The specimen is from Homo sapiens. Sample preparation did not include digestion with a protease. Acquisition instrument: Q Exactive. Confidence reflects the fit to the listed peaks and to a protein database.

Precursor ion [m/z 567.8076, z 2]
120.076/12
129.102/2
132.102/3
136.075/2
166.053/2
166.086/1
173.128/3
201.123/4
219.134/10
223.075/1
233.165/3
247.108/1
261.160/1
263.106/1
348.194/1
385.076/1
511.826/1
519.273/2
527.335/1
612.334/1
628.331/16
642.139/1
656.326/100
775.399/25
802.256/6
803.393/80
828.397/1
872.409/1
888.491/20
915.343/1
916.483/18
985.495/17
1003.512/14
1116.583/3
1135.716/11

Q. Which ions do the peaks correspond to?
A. y_1 132.102; y_2 219.134; b_5 519.273; b_6 656.326; b_7 803.393; b_8 916.483; b_9 1003.512; y_2-H2O 201.123; b_9-H2O 985.495; a_6 628.331; a_7 775.399; internal-FI-CO 233.165; internal-FI 261.160; internal-FIS 348.194

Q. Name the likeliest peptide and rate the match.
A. [-17.0265]-QPRPGHFISI
Posterior probability: 0.99

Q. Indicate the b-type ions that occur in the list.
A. b5, b6, b7, b8 and b9.

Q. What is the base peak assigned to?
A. m/z 656.326 is identified as b_6, representing the first 6 residues (QPRPGH), charge 1+.

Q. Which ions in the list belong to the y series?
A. y1 and y2.